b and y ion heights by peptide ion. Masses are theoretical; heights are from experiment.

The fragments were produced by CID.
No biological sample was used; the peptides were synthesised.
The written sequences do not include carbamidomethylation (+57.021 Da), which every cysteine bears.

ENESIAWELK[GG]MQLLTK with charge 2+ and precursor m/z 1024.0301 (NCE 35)
1474.809;100 y11
1403.771;93 y10
1217.692;85 y9
975.566;55 y7
1088.650;51 y8
733.428;50 y6
959.411;23 b8
474.329;17 y4
1314.632;16 b10
602.387;15 y5
900.453;13 b14^2+
361.245;12 y3
837.966;12 y13^2+
1686.816;12 b13
1799.900;12 b14
830.368;11 b7
737.908;10 y11^2+
950.977;10 b15^2+
1072.495;9 b9
1445.673;9 b11
573.251;7 b5
609.350;7 y9^2+
1587.893;7 y12
644.289;6 b6
794.450;5 y12^2+
902.487;5 y14^2+
1573.732;5 b12
1900.947;4 b15
544.828;3 y8^2+
843.911;3 b13^2+
1674.925;3 y13
1803.967;3 y14
373.135;2 b3
657.820;2 b10^2+
702.389;2 y10^2+
787.369;2 b12^2+
460.167;1 b4
723.340;1 b11^2+

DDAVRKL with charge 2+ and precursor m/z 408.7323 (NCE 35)
293.705;100 y5^2+
351.219;84 y6^2+
586.404;33 y5
515.366;31 y4
416.298;22 y3
231.061;19 b2
302.098;16 b3
557.268;13 b5
685.363;11 b6
343.185;9 b6^2+
279.138;8 b5^2+
260.197;4 y2
132.102;3 y1
258.187;3 y4^2+

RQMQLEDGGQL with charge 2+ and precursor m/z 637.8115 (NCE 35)
572.264;100 b10^2+
786.393;35 b6
657.350;23 b5
508.235;19 b9^2+
544.266;19 b4
901.420;14 b7
489.230;12 y5
618.273;11 y6
1015.463;10 b9
731.357;9 y7
416.207;7 b3
958.441;7 b8
479.724;5 b8^2+
374.203;4 y4
859.416;4 y8
260.160;3 y2
285.167;3 b2
393.700;3 b6^2+
1143.521;3 b10
451.213;2 b7^2+
990.456;2 y9
317.182;1 y3

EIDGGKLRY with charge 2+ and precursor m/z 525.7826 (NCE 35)
435.246;100 b8^2+
347.206;98 y6^2+
404.719;97 y7^2+
808.431;80 y7
693.404;58 y6
451.266;41 y3
461.261;41 y8^2+
338.182;21 y2
636.383;15 y5
579.361;12 y4
182.081;10 y1
869.484;8 b8
243.134;7 b2
358.161;5 b3
318.695;4 y5^2+
472.204;4 b5
713.383;4 b7
600.299;3 b6
290.184;1 y4^2+
300.653;1 b6^2+

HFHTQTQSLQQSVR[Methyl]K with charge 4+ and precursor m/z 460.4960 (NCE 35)
594.838;100 y10^2+
475.229;82 b12^3+
631.389;81 y5
503.330;77 y4
484.223;60 b8^2+
440.707;56 b7^2+
317.230;50 y2
480.285;41 y8^2+
540.765;40 b9^2+
523.241;37 b4
604.794;30 b10^2+
326.154;28 b5^2+
567.973;28 y14^3+
416.298;27 y3
422.194;26 b3
564.957;25 b14^3+
544.315;22 y9^2+
473.263;18 y12^3+
262.124;17 b4^2+
436.769;17 y7^2+
380.227;16 y6^2+
658.868;16 y11^2+
285.135;15 b2
759.447;15 y6
439.581;14 y11^3+
446.218;13 b11^3+
376.677;12 b6^2+
363.212;11 y9^3+
323.151;10 b8^3+
396.895;10 y10^3+
651.300;9 b5
252.169;8 y4^2+
316.198;8 y5^2+
518.950;8 y13^3+
709.392;8 y12^2+
211.600;7 b3^2+
403.532;6 b10^3+
668.823;6 b11^2+
147.113;3 y1
752.347;3 b6
175.085;2 b4^3+
208.653;2 y3^2+
251.454;2 b6^3+
291.515;2 y7^3+
320.526;2 y8^3+
360.846;2 b9^3+
508.251;2 b13^3+
959.563;2 y8
159.118;1 y2^2+
761.873;1 b13^2+
872.531;1 y7
880.406;1 b7
967.438;1 b8

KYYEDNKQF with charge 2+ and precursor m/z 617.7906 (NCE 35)
941.436;100 b7
535.251;57 b8^2+
699.298;40 b5
1106.479;33 y8
536.283;29 y4
943.416;29 y7
294.145;11 y2
651.310;10 y5
813.341;10 b6
584.271;9 b4
780.352;9 y6
292.166;8 b2
553.743;6 y8^2+
422.240;5 y3
455.229;5 b3
471.222;4 b7^2+
472.211;2 y7^2+
1069.495;1 b8

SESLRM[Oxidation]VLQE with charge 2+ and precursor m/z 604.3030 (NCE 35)
530.776;100 b9^2+
932.487;61 b8
819.403;28 b7
466.747;20 b8^2+
276.119;18 y2
573.299;16 b5
389.203;11 y3
496.266;11 y8^2+
560.787;7 y9^2+
1060.546;7 b9
488.271;6 y4
991.524;6 y8
452.750;5 y7^2+
791.408;5 y6
720.334;4 b6
410.205;3 b7^2+
635.307;3 y5
217.082;2 b2
304.114;2 b3
417.198;2 b4
904.492;2 y7
396.208;1 y6^2+